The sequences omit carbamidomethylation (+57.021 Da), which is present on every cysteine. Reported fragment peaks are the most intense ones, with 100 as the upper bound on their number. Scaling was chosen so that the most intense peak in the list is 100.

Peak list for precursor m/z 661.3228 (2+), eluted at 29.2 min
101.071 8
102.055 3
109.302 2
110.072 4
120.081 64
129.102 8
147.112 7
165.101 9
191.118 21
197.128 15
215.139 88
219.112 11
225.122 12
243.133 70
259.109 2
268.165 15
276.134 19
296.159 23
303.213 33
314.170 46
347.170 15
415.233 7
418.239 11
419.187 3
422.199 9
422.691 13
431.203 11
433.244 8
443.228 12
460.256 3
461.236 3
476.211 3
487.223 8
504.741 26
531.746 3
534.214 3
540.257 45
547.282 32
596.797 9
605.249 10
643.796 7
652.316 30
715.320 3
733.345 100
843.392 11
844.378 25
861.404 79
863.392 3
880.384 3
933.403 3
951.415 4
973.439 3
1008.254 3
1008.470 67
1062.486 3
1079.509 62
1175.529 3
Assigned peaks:
- y6, 733.345
- a2, 215.139
- y7, 861.404
- b2, 243.133
- y8, 1008.470
- imm. F, 120.081
- y9, 1079.509
- b3, 314.170
- y9(2+), 540.257
- y2, 303.213
- y4, 547.282
- parent-18(2+), 652.316
- y8(2+), 504.741
- y7-17, 844.378
- b3-18, 296.159
- internal AF-28, 191.118
- internal FQ, 276.134
- internal AFQ, 347.170
- y7-17(2+), 422.691
- b4-18, 443.228
- b2-18, 225.122
- y7-18, 843.392
- internal AF, 219.112
- y7(2+), 431.203
- y3, 418.239
- y7-18(2+), 422.199
- y10(2+), 596.797
- y1-18, 129.102
- imm. Q, 101.071
- a4, 433.244
- y1, 147.112
- internal LAFQ, 460.256
- b4, 461.236
- y9-17(2+), 531.746
- a1, 102.055
- b10, 1175.529
- y9-17, 1062.486
Suggested sequence: ELAFQADEDRK
Estimated confidence: 99%
Modified residues: none | Chemical formula: C56H88N16O21 | Calculated mass: 1320.6310 Da | Error: +0.0 ppm | Share of listed intensity explained: 90% | Backbone bonds with an ion: 9 of 10 | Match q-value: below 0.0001 | Neutral mass: 1320.631 Da

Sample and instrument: Biological source: Nasonia vitripennis. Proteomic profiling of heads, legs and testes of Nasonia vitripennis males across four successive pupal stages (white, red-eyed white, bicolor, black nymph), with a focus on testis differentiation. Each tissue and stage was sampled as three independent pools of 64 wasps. Enzymatic digestion was performed using trypsin. The measurements were made on Q Exactive HF.